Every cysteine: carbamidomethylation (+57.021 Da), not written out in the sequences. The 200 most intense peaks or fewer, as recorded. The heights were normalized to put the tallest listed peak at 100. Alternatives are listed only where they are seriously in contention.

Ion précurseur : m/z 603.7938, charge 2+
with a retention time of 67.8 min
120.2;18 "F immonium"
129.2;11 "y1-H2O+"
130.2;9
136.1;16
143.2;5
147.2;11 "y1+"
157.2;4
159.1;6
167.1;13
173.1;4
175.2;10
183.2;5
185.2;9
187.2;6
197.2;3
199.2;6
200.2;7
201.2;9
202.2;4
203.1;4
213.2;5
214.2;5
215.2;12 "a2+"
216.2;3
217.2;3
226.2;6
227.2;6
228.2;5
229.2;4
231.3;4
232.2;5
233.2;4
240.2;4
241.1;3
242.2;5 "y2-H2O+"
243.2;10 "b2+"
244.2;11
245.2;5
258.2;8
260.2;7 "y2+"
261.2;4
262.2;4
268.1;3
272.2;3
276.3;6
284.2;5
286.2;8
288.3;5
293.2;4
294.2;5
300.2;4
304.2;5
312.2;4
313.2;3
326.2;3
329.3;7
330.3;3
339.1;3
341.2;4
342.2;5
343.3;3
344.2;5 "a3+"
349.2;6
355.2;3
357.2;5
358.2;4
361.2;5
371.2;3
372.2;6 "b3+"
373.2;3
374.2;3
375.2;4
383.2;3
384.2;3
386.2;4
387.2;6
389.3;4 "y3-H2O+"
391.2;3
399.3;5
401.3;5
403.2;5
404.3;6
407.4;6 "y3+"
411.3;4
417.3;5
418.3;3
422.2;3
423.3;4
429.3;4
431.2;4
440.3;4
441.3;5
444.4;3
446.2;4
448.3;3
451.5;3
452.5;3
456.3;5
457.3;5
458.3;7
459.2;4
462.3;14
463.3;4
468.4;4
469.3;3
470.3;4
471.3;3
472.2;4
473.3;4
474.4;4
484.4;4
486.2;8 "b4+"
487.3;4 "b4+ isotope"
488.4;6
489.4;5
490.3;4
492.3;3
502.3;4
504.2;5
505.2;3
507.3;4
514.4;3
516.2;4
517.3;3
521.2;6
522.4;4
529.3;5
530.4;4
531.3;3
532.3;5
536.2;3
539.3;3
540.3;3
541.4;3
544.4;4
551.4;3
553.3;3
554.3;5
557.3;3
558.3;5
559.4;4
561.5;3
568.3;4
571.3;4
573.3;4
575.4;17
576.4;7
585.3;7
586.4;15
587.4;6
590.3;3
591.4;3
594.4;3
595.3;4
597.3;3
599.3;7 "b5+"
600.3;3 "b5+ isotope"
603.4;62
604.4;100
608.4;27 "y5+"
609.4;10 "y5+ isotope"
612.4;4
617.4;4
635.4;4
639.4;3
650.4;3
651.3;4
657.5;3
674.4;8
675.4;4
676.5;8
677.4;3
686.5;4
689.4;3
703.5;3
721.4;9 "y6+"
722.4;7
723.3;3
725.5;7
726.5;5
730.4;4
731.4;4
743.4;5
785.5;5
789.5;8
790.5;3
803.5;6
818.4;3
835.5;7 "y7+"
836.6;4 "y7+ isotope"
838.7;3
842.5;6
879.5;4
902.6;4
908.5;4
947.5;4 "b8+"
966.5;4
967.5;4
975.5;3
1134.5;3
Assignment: [Gln->pyro-Glu]-QMENISNFLK
ID confidence: 99%
PTMs: cyclisation to pyroglutamate on the N-terminus | Mass error: -1.7 ppm | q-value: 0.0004 | Observed mass: 1205.573 Da

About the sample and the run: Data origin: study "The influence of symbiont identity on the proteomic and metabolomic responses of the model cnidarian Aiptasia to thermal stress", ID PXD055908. Species: Exaiptasia diaphana. Sample conditions: material: host tissue fraction (symbionts removed). The protein sample was treated with trypsin for digestion. Setup: Orbitrap Fusion Lumos, HCD. The fragment scans are low resolution (about ±0.5 m/z).